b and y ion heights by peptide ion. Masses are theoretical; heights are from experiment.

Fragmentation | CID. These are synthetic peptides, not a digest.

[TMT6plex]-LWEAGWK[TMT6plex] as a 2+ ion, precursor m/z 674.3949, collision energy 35
343.25	549	b1+
376.28	350	y1+
503.27	10	y6++
529.33	300	b2+
562.36	200	y2+
619.38	539	y3+
658.38	739	b3+
690.41	739	y4+
729.41	340	b4+
786.43	180	b5+
819.46	420	y5+
972.51	200	b6+
1005.54	999	y6+

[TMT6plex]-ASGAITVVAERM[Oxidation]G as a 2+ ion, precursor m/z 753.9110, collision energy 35
223.07	20	y2+
301.21	220	b1+
379.18	160	y3+
388.24	110	b2+
445.26	140	b3+
496.27	40	y9++
508.22	100	y4+
516.30	270	b4+
531.78	70	y10++
560.29	20	y11++
579.26	150	y5+
603.81	80	y12++
629.38	639	b5+
642.88	999	b11++
678.32	360	y6+
716.40	579	b12++
730.43	390	b6+
777.39	80	y7+
829.50	340	b7+
878.44	250	y8+
928.57	609	b8+
991.52	130	y9+
999.60	330	b9+
1062.56	40	y10+
1119.58	110	y11+
1128.65	490	b10+
1206.61	280	y12+
1284.75	90	b11+

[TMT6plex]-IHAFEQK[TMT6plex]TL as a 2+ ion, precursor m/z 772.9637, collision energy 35
343.25	360	b1+
480.31	360	b2+
551.35	260	b3+
590.41	150	y3+
601.84	380	y8++
656.89	639	b7++
698.42	400	b4+
707.42	509	b8++
718.47	380	y4+
827.46	300	b5+
847.51	200	y5+
955.52	110	b6+
994.58	559	y6+
1065.61	589	y7+
1202.67	999	y8+

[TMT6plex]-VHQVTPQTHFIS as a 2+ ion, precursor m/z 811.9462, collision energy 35
329.24	20	b1+
466.30	30	b2+
503.26	30	y4+
510.30	20	b7++
560.82	20	b8++
594.36	40	b3+
604.31	20	y5+
629.35	410	b9++
693.42	130	b4+
702.88	999	b10++
759.42	939	b11++
794.47	230	b5+
829.42	80	y7+
930.47	40	y8+
1019.58	70	b7+
1029.54	10	y9+
1120.63	60	b8+
1294.65	20	y11+

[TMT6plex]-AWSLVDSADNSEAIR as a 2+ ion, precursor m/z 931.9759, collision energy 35
301.21	100	b1+
359.24	80	y3+
487.29	150	b2+
488.28	30	y4+
574.32	220	b3+
575.31	60	y5+
687.40	280	b4+
689.36	699	y6+
786.47	300	b5+
804.38	90	y7+
875.42	150	y8+
901.50	969	b6+
962.45	999	y9+
988.53	140	b7+
1059.57	90	b8+
1077.48	360	y10+
1174.59	589	b9+
1176.55	260	y11+
1288.64	50	b10+
1289.63	160	y12+
1375.67	30	b11+
1376.67	280	y13+
1504.71	100	b12+
1562.74	250	y14+
1575.75	80	b13+
1688.83	100	b14+

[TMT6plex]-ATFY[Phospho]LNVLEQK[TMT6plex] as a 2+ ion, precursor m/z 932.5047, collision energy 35
301.21	120	b1+
376.28	799	y1+
402.26	200	b2+
423.27	20	y5++
480.29	20	y6++
504.33	539	y2+
549.32	130	b3+
633.38	420	y3+
658.35	100	y8++
731.88	70	y9++
746.46	999	y4+
782.40	90	y10++
792.35	220	b4+
845.53	509	y5+
905.44	759	b5+
959.57	350	y6+
1019.48	280	b6+
1072.66	320	y7+
1118.55	539	b7+
1231.63	360	b8+
1315.69	230	y8+
1360.68	310	b9+
1462.75	190	y9+
1488.73	320	b10+
1563.80	290	y10+

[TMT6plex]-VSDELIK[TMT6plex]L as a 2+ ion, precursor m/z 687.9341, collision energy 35
329.24	220	b1+
416.27	90	b2+
489.36	360	y2+
531.30	999	b3+
602.44	250	y3+
622.39	949	b7++
660.34	310	b4+
715.53	270	y4+
773.42	320	b5+
844.57	999	y5+
886.51	360	b6+
959.60	140	y6+
1046.63	619	y7+

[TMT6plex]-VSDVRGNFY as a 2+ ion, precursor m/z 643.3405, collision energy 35
329.15	60	y2+
393.74	30	b5++
416.27	20	b2+
479.22	40	y8++
531.30	989	b3+
552.80	70	b8++
630.37	40	b4+
755.38	999	y6+
870.41	10	y7+
957.53	80	b7+

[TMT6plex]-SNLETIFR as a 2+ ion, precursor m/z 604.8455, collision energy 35
175.12	130	y1+
317.20	120	b1+
322.19	90	y2+
431.25	240	b2+
435.27	120	y3+
536.32	879	y4+
544.33	290	b3+
665.36	140	y5+
673.37	999	b4+
774.42	819	b5+
778.45	180	y6+
887.50	819	b6+
892.49	230	y7+
1034.57	490	b7+